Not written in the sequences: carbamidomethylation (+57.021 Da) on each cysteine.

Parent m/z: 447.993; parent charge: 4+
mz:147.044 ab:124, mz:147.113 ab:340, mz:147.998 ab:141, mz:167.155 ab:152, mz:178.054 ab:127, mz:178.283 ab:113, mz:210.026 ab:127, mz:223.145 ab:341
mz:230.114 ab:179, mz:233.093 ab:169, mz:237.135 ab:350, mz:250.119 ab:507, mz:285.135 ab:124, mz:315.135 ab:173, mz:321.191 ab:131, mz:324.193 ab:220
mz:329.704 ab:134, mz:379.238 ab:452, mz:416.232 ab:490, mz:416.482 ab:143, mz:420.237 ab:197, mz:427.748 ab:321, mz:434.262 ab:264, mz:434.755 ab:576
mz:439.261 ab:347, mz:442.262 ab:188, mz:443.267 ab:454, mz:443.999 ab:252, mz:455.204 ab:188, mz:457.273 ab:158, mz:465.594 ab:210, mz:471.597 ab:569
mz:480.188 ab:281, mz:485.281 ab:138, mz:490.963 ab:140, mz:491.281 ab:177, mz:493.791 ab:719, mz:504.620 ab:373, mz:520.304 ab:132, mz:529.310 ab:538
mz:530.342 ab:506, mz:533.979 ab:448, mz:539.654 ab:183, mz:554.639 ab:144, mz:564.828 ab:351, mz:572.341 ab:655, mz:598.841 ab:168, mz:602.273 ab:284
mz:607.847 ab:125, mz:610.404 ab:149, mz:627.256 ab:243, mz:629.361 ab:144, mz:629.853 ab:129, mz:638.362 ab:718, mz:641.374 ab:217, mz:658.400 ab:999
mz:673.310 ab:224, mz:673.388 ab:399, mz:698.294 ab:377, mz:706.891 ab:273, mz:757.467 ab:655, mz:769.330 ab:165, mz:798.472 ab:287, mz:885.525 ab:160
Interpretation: NYVHFAATQVQNRIK
ID confidence: secure, 99%
Formula: C80H125N25O22
Calculated monoisotopic mass: 1787.9431 Da
Intensity explained: 53%
Bond coverage: 11 of 14
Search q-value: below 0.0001
Residues whose order the peaks leave open: N1-Y2, N12-I14
Interpreted peaks:
147.113: y_1
230.114: int. TQ
237.135: int. VH
250.119: a_2
285.135: int. HF
321.191: y_5-NH3++
329.704: y_5++
379.238: y_6++
434.755: y_7-NH3++
443.267: y_7++
471.597: y_12+++
485.281: y_8-NH3++
493.791: y_8++
504.620: y_13+++
520.304: y_9-H2O++
529.310: y_9++
530.342: y_4
564.828: y_10++
629.361: y_11-H2O++
629.853: y_11-NH3++
638.362: y_11++
641.374: y_5-NH3
658.400: y_5
706.891: y_12++
757.467: y_6
885.525: y_7

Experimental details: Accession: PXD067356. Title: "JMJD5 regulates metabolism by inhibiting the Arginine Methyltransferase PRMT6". The study's record names Homo sapiens and Mus musculus. Conditions of this sample: genotype: JMJD5 wild type. The peptides come from proteins digested with trypsin. Acquisition: HCD on Orbitrap Fusion Lumos.